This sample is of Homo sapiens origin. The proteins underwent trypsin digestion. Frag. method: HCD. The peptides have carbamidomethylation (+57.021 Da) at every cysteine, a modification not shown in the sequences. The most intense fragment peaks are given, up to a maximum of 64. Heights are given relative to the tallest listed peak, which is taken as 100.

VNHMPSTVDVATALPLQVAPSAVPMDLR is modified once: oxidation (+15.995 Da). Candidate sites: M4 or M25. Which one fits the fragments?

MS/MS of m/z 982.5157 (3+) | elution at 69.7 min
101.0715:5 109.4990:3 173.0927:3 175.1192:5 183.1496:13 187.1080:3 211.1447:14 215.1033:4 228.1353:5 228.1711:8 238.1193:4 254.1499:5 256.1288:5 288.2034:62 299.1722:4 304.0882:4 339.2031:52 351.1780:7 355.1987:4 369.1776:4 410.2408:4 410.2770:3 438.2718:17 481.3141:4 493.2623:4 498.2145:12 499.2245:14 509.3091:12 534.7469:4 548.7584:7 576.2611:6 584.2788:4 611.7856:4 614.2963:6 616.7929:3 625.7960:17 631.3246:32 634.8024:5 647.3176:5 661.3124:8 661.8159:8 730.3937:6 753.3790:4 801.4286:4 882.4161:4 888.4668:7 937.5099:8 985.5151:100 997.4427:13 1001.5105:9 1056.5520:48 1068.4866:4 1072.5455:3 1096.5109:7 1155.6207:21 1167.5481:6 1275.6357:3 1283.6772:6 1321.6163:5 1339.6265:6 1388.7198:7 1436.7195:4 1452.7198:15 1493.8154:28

The position is M4, as in VNHM[Oxidation]PSTVDVATALPLQVAPSAVPMDLR. The assignment to M4 agrees with y5 at 631.3246, y9 at 985.5151 and y14 at 1493.8154, while the assignment to M25 does not.

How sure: near certain, 99%
Assignments: 175.1192: y1, 288.2034: y2, 631.3246: y5, 730.3937: y6, 801.4286: y7, 888.4668: y8, 985.5151: y9, 493.2623: y9²⁺, 1056.5520: y10, 1155.6207: y11, 1283.6772: y12, 1493.8154: y14, 351.1780: b3, 498.2145: b4, 882.4161: b8, 997.4427: b9, 499.2245: b9²⁺, 1096.5109: b10, 548.7584: b10²⁺, 1167.5481: b11, 584.2788: b11²⁺, 634.8024: b12²⁺, 1339.6265: b13, 1452.7198: b14, 614.2963: y5-NH3, 625.7960: b12-H2O²⁺, 1275.6357: b13-CH4SO, 1321.6163: b13-H2O, 661.3124: b13-H2O²⁺, 1388.7198: b14-CH4SO, 173.0927: internal AT, 183.1496: internal LP-CO, 187.1080: internal VD-CO, 211.1447: internal LP, 215.1033: internal VD, 228.1353: internal QV, 238.1193: internal APS-H2O, 256.1288: internal APS, 299.1722: internal QVA, 339.2031: internal PLQ, 355.1987: internal VAPS, 438.2718: internal PLQV, 509.3091: internal PLQVA, 101.0715: Imm-Q, 661.8159: b13-H2O²⁺+i